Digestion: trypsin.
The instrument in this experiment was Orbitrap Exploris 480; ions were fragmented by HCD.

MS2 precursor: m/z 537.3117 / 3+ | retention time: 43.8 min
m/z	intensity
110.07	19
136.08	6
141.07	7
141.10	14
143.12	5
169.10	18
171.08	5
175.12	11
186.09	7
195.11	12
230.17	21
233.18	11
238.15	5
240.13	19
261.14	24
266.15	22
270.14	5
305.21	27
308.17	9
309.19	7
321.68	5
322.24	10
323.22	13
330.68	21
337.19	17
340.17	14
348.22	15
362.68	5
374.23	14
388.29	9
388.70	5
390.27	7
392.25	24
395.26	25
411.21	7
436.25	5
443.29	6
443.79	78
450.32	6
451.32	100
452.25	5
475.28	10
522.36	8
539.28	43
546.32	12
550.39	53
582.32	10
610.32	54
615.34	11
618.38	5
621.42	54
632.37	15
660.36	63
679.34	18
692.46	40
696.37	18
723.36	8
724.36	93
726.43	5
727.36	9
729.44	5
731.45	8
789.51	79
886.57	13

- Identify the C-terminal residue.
  K (lysine).

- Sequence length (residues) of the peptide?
  Residue count: 10.

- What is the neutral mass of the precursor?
  Computed: 1608.913 Da. Method: (m/z − 1.00728) × 3.

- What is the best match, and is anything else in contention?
  [TMTpro]-SM[Oxidation]ANPPAAVK[TMTpro]
Estimated confidence: firm

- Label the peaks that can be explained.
  141.10	int PA-CO
169.10	int PA
186.09	int AN
195.11	int PP
240.13	int PAA
266.15	int PPA
305.21	whole tag
337.19	int PPAA
392.25	b1
395.26	y5++
436.25	int PPAAV
443.79	y6++
451.32	y1
475.28	b2-CH4SO
539.28	b2
546.32	b3-CH4SO
550.39	y2
582.32	a3
610.32	b3
621.42	y3
660.36	b4-CH4SO
692.46	y4
696.37	a4
724.36	b4
789.51	y5
886.57	y6